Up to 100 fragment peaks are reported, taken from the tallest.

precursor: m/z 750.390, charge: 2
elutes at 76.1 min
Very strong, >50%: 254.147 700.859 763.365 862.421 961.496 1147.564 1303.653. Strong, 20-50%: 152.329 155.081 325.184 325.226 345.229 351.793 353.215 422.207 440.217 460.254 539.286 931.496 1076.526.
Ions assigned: 345.229 [y3 +GIR]; 460.254 [y4 +N[Deamidated]]; 763.365 [y7 +TSD]; 862.421 [y8 +V]; 961.496 [y9 +V]; 1076.526 [y10 +D]; 1147.564 [y11 +A]; 1303.653 [y13 +GV]; 700.859 [y14++ +P]; 254.147 [b3 +VPG]; 353.215 [b4 +V]; 539.286 [b6 +AD]; 325.226 [a4]; 155.081 [int(PG)]; 440.217 [int(PGVAD)]
Candidate peptides:
- VPGVADVVTSDN[Deamidated]GIR | firm
PTMs: deamidation on N12
Formula: C63H106N18O24
Calculated mass: 1498.7627 Da
Bonds covered: 10 of 14
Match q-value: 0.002
Source protein: acetyl-CoA C-acyltransferase (BV898_11397, A0A1W0WGU0)
Taxon: Hypsibius exemplaris
Observed mass: 1498.765 Da
Order not fixed by the main ion series: T9-D11, G13-R15

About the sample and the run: Species listed for the study: Ramazzottius varieornatus and Hypsibius exemplaris. Digestion protease: trypsin. These are HCD spectra acquired on Orbitrap Exploris 480.